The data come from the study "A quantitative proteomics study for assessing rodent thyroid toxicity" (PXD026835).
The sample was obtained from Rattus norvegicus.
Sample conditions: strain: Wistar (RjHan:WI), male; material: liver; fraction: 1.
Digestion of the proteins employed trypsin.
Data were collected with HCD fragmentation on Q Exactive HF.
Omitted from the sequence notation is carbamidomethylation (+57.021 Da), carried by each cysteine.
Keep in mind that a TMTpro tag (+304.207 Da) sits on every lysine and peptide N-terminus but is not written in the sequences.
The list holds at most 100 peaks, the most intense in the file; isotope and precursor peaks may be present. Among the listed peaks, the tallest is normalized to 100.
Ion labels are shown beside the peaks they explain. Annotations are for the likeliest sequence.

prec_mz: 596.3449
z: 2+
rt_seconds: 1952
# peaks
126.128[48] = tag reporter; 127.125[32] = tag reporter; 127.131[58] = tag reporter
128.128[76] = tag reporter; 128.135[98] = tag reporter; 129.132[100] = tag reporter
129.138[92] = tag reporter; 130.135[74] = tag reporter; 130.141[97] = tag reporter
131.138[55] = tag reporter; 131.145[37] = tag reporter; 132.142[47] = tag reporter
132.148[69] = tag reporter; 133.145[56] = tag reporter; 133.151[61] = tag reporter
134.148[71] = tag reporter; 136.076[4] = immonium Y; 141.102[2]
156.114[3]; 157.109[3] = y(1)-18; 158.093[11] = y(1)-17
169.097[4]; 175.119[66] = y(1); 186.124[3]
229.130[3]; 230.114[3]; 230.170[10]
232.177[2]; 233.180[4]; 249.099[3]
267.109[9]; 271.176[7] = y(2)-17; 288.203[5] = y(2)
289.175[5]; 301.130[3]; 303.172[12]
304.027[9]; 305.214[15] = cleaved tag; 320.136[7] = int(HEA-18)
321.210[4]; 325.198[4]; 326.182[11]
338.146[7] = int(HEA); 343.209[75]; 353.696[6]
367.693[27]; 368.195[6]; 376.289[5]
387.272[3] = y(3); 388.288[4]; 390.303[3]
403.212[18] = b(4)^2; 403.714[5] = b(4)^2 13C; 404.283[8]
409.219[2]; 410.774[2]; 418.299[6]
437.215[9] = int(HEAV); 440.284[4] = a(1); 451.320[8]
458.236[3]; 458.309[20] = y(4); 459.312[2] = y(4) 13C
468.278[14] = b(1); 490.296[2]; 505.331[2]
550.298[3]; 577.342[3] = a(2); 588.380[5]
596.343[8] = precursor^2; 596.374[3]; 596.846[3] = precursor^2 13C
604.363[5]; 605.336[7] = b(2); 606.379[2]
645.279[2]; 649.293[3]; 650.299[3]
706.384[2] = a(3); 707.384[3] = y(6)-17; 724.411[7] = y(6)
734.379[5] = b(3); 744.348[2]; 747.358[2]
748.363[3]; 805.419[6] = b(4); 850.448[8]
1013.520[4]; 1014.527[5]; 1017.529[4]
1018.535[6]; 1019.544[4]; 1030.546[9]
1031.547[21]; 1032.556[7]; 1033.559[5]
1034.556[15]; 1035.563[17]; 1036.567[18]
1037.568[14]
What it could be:
  YHEAVLR, probability 0.99
PTMs: only the fixed ones
Formula: C48[13C]7H87N13[15N]2O14
Theoretical neutral mass: 1190.6732 Da
Precursor mass error: +1.7 ppm
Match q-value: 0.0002
Protein: Kynurenine 3-monooxygenase (Kmo, O88867)
Species: Rattus norvegicus
Order not fixed by the main ion series: none
Probable co-eluting peptide: VTTEDPAR (2+, m/z 596.83): y(3) 343.209, y(4) 458.236, b(2) 505.331, b(3) 606.379, b(5) 850.448, b(7) 1018.535